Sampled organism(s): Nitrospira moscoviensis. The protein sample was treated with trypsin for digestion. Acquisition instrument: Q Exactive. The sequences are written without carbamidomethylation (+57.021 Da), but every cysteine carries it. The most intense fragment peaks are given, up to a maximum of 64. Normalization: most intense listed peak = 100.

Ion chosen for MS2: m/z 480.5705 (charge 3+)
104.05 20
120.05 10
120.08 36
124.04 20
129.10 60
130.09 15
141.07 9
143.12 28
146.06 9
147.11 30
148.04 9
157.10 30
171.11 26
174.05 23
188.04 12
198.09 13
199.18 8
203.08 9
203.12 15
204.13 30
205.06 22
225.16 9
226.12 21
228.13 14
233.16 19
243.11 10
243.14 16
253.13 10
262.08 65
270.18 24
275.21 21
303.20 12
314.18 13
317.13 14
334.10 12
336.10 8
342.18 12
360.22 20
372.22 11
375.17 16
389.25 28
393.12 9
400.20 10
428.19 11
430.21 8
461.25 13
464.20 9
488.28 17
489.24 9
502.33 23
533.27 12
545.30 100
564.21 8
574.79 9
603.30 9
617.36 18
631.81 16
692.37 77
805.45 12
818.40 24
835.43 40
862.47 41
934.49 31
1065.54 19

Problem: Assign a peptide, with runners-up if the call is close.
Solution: LGGM(+15.99)MVW(+31.99)DLNKK
How sure: 90%
Competing matches: -

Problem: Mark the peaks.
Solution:
104.05  Imm-M
129.10  y1-H2O
130.09  y1-NH3
143.12  a2
147.11  y1
171.11  b2
228.13  b3
262.08  internal-GGM(+15.99)
275.21  y2
336.10  internal-GM(+15.99)M
372.22  y3-NH3
375.17  b4
389.25  y3
393.12  internal-GGM(+15.99)M
502.33  y4
533.27  y8²⁺
564.21  internal-MVW(+31.99)D
617.36  y5
818.40  y6-NH3
835.43  y6
934.49  y7
1065.54  y8